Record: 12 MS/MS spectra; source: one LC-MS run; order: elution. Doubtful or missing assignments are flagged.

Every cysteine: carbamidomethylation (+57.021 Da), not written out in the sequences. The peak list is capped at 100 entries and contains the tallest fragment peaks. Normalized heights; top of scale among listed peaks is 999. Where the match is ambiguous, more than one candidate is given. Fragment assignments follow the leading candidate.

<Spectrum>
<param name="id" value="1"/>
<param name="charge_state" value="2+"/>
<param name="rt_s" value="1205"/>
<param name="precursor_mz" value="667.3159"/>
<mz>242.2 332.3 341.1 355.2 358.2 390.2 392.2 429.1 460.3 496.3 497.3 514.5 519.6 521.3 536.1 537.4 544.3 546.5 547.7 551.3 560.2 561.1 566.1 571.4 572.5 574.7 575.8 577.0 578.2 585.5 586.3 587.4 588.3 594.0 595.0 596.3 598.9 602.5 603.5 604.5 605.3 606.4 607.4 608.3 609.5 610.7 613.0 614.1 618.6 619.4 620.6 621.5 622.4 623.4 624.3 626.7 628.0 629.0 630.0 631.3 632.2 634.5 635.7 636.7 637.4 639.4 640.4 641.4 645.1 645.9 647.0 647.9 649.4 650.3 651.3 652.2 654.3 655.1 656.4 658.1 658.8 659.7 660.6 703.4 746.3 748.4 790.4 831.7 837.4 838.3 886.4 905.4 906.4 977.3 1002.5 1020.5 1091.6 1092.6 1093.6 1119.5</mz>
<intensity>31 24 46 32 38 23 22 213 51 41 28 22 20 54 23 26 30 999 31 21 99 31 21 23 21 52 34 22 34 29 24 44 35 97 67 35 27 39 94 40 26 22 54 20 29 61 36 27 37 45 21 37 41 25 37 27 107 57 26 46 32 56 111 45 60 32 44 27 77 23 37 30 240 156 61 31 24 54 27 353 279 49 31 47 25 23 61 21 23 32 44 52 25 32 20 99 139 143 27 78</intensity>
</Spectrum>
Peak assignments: 332.3 y3, 460.3 y5, 703.4 y7, 790.4 y8, 905.4 y9, 1020.5 y10, 1119.5 y11, 560.2 y11++, 429.1 b4, 544.3 b5, 631.3 b6, 746.3 b7, 658.1 parent-H2O++, 906.4 y9 iso1
Possible peptides:
1. ITVN(deam)DSDQGANAK, 99%
Matched intensity: 19%; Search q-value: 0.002; Protein's organism: Homo sapiens

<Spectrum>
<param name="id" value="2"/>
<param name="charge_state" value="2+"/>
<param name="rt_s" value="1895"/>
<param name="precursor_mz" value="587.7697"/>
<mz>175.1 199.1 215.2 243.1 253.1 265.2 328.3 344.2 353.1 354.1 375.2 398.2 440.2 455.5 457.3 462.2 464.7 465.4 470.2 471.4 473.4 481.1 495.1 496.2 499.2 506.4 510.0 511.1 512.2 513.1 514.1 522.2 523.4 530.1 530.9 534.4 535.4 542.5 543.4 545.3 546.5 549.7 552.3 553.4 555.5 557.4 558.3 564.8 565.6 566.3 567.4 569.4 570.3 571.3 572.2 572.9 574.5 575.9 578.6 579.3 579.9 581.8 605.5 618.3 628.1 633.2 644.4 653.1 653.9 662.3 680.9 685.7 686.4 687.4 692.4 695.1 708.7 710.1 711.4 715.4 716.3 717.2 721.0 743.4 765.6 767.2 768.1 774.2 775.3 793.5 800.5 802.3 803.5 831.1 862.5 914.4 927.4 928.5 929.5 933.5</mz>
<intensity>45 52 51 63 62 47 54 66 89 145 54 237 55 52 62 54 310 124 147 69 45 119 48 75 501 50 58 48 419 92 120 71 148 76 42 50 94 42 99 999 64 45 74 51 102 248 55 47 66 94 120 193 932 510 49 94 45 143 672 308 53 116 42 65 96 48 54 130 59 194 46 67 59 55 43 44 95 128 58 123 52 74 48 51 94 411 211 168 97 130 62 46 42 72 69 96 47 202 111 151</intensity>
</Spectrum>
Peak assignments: 175.1 y1, 470.2 y4, 557.4 y5, 743.4 y6, 800.5 y7, 914.4 y8, 375.2 b3, 618.3 b5, 802.3 b7, 243.1 b2-H2O, 578.6 parent-H2O++, 558.3 y5 iso1
Possible peptides:
1. MENGWSPTPR, 90%
Matched intensity: 13%; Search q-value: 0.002; Protein's organism: Homo sapiens; Peptide ends: one end was not made by the enzyme

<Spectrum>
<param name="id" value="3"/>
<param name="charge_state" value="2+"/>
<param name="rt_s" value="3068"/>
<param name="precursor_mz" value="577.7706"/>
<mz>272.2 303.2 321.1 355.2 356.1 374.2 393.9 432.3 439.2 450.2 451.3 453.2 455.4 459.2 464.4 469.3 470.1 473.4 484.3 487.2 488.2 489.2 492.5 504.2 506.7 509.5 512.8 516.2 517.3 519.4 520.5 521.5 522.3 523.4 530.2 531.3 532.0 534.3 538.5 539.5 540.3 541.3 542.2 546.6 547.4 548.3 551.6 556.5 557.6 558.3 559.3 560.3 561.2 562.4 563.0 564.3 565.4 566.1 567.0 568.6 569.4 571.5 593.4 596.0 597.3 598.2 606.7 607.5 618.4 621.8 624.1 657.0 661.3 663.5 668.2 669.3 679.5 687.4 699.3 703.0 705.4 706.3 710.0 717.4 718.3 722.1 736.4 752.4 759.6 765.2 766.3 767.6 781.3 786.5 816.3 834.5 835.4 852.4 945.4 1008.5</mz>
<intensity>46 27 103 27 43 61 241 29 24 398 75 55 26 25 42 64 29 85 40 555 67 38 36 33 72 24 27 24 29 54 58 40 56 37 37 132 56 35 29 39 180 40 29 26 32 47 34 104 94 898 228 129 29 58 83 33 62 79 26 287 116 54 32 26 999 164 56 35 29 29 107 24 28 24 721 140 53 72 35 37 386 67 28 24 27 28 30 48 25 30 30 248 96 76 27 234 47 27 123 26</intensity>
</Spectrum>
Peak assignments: 321.1 y4, 450.2 y5, 597.3 y6, 668.2 y7, 781.3 y8, 852.4 y9, 374.2 b4, 487.2 b5, 558.3 b6, 705.4 b7, 834.5 b8, 1008.5 b10, 469.3 b5-H2O, 540.3 b6-H2O, 687.4 b7-H2O, 568.6 parent-H2O++, 451.3 y5 iso1, 488.2 b5 iso1, 559.3 b6 iso1, 598.2 y6 iso1, 669.3 y7 iso1, 706.3 b7 iso1, 835.4 b8 iso1
Possible peptides:
1. SSQALAFESSAG, 99%
Matched intensity: 60%; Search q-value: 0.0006; Protein's organism: Homo sapiens; Peptide ends: one end was not made by the enzyme

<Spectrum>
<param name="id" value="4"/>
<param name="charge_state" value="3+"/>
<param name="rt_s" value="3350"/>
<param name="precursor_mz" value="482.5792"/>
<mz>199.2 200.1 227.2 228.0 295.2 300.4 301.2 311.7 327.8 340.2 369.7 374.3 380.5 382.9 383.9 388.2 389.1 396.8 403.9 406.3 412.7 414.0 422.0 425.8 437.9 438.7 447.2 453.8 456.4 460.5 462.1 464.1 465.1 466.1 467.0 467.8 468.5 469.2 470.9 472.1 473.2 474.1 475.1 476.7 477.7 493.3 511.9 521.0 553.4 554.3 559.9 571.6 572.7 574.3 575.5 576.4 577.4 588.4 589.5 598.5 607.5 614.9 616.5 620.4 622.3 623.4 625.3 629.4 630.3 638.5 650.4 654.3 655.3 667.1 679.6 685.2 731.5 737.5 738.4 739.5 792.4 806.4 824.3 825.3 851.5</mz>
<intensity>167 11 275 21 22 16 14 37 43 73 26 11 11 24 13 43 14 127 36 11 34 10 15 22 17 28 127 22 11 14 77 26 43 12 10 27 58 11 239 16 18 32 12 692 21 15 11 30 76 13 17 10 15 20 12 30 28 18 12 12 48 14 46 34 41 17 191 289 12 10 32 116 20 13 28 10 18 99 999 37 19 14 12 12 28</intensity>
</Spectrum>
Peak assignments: 553.4 y4, 654.3 y5, 622.3 b5, 340.2 b6++, 396.8 b7++, 447.2 b8++, 521.0 b9++, 650.4 b11++, 476.7 parent-H2O+++, 554.3 y4 iso1, 623.4 b5 iso1, 655.3 y5 iso1
Possible peptides:
1. NHQLEGLTFQMK, 99%
Matched intensity: 27%; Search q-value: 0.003; Protein's organism: Homo sapiens; Peptide ends: one end was not made by the enzyme

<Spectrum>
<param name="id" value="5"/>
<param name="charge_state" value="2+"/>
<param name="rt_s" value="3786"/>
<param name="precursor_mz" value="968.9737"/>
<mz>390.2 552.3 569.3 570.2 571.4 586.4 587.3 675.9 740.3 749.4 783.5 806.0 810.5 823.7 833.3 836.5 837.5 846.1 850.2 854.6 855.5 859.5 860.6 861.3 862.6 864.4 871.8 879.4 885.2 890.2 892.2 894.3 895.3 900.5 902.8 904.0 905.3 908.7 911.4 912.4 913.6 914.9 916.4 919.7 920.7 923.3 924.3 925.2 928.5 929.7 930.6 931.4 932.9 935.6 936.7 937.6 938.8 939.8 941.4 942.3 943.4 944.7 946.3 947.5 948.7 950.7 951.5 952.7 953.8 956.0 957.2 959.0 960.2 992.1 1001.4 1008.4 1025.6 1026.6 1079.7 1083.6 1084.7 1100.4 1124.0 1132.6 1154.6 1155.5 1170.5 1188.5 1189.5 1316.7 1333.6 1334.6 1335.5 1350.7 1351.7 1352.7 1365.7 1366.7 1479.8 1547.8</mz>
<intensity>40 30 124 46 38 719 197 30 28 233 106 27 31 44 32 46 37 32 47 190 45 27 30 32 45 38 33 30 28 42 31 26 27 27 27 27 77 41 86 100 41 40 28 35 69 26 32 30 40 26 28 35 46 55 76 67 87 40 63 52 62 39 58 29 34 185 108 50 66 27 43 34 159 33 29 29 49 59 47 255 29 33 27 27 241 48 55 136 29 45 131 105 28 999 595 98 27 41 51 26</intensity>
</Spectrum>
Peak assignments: 390.2 y3, 586.4 y5, 749.4 y6, 912.4 y7, 1026.6 y8, 1083.6 y9, 1154.6 y10, 1350.7 y12, 1479.8 y13, 587.3 b5, 783.5 b7, 854.6 b8, 911.4 b9, 1025.6 b10, 1188.5 b11, 1547.8 b14, 836.5 b8-H2O, 1170.5 b11-H2O, 1333.6 b12-H2O, 569.3 b5-H2O or y5-NH3, 960.2 parent-H2O++, 913.6 y7 iso1, 1084.7 y9 iso1, 1155.5 y10 iso1, 1189.5 b11 iso1
Possible peptides:
1. LNQ(deam)TEPVAGNYYPVNTR, 60%
2. LN(deam)QTEPVAGNYYPVNTR, 35%
These differ only in where the modification sits.
Protein's organism: Homo sapiens

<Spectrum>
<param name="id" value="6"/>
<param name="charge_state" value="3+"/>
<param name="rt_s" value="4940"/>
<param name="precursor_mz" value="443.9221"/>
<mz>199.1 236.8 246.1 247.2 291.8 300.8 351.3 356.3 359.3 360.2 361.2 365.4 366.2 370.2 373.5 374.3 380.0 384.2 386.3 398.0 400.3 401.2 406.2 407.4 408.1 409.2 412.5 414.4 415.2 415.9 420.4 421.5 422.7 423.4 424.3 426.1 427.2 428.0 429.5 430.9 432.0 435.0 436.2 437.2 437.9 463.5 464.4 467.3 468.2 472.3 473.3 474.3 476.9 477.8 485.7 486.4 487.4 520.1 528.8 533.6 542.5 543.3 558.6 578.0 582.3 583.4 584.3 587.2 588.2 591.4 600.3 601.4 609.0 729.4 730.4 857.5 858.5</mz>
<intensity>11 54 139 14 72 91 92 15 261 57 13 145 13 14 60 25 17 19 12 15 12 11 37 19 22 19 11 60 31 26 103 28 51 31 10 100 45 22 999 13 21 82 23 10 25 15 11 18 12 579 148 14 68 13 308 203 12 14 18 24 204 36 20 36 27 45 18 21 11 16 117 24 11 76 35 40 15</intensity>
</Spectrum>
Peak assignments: 246.1 y2, 359.3 y3, 472.3 y4, 236.8 y4++, 587.2 b6, 729.4 b8, 365.4 b8++, 429.5 b9++, 583.4 y5-H2O, 486.4 y9++ or b10++, 360.2 y3 iso1, 473.3 y4 iso1, 584.3 y5-H2O iso1, 588.2 b6 iso1, 730.4 b8 iso1
Possible peptides:
1. GLTSAR(cit)AAEILAR, 25%

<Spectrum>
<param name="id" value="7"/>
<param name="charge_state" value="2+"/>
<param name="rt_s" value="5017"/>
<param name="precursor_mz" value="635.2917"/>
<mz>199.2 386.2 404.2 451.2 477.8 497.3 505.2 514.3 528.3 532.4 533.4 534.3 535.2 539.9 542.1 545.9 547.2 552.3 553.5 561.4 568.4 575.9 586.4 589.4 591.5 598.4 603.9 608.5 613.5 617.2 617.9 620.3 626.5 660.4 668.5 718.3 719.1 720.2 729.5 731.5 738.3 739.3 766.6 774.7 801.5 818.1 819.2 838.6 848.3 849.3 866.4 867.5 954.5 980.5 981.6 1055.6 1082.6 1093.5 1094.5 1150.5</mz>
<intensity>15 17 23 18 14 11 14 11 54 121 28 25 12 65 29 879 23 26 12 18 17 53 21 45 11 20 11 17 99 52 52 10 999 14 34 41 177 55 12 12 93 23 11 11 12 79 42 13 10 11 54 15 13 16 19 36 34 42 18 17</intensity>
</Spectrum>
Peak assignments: 404.2 y4, 532.4 y5, 718.3 y6, 552.3 b5, 738.3 b6, 866.4 b7, 980.5 b8, 1093.5 b9, 1150.5 b10, 626.5 parent-H2O++, 533.4 y5 iso1, 553.5 b5 iso1, 739.3 b6 iso1, 867.5 b7 iso1, 1094.5 b9 iso1
Possible peptides:
1. FSSETWQNLGT, 99%
Matched intensity: 41%; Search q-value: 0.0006; Protein's organism: Homo sapiens; Peptide ends: one end was not made by the enzyme

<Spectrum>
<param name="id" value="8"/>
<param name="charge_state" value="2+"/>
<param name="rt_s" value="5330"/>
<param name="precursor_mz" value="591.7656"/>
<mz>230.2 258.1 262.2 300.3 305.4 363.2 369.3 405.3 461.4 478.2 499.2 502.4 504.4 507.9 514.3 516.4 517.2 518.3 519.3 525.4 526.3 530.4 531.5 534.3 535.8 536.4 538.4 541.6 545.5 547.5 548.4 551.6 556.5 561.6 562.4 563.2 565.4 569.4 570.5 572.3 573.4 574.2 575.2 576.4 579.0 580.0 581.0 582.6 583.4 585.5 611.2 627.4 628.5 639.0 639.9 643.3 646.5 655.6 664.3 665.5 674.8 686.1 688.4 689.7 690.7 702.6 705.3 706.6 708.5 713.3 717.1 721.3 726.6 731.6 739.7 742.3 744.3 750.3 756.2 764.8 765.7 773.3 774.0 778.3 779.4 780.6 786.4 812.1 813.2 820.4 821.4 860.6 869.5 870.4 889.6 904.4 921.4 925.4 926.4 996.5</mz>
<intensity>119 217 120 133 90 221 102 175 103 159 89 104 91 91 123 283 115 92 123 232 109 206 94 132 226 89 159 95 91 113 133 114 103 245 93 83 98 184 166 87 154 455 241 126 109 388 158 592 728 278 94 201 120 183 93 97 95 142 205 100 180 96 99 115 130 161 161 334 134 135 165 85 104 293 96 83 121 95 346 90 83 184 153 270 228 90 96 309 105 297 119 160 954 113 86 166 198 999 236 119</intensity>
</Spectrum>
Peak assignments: 262.2 y2, 363.2 y3, 478.2 y4, 664.3 y5, 778.3 y6, 925.4 y7, 996.5 y8, 258.1 b2, 405.3 b3, 519.3 b4, 705.3 b5, 820.4 b6, 921.4 b7, 904.4 b7-NH3, 230.2 a2, 582.6 parent-H2O++, 665.5 y5 iso1, 821.4 b6 iso1, 926.4 y7 iso1
Possible peptides:
1. WAFNWDTKD, 99%
Matched intensity: 26%; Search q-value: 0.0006; Protein's organism: Homo sapiens; Peptide ends: one end was not made by the enzyme

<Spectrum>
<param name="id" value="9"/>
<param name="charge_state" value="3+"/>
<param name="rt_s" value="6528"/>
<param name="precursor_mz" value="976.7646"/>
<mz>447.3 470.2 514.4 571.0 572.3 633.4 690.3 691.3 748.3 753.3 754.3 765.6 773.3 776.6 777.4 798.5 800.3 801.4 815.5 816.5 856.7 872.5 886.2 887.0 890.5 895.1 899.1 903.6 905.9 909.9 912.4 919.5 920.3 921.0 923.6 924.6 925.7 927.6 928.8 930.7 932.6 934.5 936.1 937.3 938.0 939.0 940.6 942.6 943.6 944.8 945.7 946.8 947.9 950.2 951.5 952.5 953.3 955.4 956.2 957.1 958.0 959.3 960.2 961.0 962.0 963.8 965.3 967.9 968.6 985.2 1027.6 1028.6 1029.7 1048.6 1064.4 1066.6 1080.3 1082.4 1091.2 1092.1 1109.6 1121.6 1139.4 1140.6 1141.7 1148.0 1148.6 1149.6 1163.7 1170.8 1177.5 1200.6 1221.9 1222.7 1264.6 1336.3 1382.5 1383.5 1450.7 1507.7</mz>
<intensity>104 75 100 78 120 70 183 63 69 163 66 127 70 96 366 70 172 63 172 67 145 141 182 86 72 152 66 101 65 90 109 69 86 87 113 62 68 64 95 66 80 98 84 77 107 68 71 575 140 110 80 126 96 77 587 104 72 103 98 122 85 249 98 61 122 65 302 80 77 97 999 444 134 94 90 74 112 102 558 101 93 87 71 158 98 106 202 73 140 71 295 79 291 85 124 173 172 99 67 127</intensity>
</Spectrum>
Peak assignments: -
Possible peptides: no reliable match

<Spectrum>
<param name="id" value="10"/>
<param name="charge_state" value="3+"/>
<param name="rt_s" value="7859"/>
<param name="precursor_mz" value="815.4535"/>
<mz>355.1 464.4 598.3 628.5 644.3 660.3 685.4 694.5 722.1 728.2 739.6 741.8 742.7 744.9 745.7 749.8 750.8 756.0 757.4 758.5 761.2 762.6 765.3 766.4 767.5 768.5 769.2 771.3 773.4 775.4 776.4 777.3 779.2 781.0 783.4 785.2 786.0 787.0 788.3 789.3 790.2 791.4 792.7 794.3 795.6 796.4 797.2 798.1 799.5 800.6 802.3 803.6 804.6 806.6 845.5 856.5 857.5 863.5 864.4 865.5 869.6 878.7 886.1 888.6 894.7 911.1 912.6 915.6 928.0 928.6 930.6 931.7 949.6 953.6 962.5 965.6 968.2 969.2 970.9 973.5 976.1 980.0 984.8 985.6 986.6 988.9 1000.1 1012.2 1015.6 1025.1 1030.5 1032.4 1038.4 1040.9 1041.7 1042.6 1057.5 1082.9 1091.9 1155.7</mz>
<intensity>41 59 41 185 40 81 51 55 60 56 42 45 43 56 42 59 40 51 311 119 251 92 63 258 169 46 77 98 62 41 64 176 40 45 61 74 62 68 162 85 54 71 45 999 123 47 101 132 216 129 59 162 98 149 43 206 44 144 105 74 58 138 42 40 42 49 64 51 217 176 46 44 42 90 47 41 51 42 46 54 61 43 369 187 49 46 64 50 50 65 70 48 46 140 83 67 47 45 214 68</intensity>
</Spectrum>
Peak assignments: 685.4 y6, 799.5 y7, 1155.7 y10, 878.7 y15++, 928.0 y16++, 984.8 y17++, 1091.9 y19++, 777.3 y20+++, 757.4 b20+++, 800.6 y7 iso1
Possible peptides:
1. N(deam)M(ox)TLLVEKLETLDKNNVLAIR, 90%
Matched intensity: 20%; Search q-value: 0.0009; Protein's organism: Homo sapiens

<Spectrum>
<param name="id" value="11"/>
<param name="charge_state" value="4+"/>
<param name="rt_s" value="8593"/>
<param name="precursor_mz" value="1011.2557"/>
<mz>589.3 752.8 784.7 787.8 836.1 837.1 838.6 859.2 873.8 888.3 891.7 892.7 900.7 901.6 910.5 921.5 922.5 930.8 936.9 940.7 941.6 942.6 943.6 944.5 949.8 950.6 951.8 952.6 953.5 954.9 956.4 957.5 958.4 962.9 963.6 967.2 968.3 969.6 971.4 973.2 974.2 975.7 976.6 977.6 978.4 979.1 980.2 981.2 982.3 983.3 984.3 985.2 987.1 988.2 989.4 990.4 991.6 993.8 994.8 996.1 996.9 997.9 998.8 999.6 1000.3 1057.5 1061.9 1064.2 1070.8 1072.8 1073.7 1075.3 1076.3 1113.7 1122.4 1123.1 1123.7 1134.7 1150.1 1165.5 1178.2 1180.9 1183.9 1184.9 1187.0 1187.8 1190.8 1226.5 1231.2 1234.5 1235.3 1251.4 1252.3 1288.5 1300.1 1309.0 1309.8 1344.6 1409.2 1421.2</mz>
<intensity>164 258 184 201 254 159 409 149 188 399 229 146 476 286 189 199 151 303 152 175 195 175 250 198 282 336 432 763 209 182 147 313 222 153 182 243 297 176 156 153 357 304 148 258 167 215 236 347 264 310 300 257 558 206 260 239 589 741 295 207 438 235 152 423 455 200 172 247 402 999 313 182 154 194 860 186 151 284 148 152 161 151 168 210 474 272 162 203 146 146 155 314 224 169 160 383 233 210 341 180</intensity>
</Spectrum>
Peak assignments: 838.6 y15++, 1072.8 y19++, 1122.4 y20++, 1187.0 y21++, 1251.4 y22++, 1309.0 y23++, 1000.3 b9, 1226.5 b11, 836.1 b15++, 900.7 b16++, 1070.8 b19++, 1134.7 b20++
Possible peptides:
1. VN(deam)GSLDREQLLEADEEVQLQVTATETHLNIYGQEAK, 55%

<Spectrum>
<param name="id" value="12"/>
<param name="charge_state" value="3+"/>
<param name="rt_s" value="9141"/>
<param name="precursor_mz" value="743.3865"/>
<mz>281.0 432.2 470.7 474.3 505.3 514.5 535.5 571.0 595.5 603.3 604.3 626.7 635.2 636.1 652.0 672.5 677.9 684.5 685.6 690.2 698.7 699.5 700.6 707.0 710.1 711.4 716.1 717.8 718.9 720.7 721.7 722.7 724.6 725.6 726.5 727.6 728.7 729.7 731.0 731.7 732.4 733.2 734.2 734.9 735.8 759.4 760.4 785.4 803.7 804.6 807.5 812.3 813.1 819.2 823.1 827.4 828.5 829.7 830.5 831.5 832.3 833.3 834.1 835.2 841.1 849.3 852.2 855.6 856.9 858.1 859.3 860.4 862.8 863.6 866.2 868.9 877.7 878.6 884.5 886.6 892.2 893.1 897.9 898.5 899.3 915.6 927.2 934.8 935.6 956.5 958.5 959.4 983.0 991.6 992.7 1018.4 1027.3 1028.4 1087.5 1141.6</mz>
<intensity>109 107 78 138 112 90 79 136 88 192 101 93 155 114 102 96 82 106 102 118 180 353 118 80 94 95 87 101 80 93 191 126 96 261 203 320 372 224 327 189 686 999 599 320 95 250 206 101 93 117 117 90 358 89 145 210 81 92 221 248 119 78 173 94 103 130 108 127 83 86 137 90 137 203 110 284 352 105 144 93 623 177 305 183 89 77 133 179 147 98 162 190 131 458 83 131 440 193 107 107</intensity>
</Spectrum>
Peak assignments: 432.2 y4, 958.5 y9, 1087.5 y10, 699.5 b6, 827.4 b7, 470.7 b8++, 720.7 b13++, 898.5 b16++, 1027.3 b19++, 571.0 b10++ or y11-H2O++, 700.6 b6 iso1, 828.5 b7 iso1
Possible peptides:
1. NDEALRQLEAELGAERSGLR isolated at M+1, 70%

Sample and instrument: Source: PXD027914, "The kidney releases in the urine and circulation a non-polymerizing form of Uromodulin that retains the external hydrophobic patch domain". The sample originates from Homo sapiens. Recorded for this sample: method: Orbitrap Fusion Lumos, trypsin digest, CID. The peptides result from digestion with trypsin. Method used for fragmentation: CID. Fragments were measured at unit resolution, so match them within 0.5 m/z.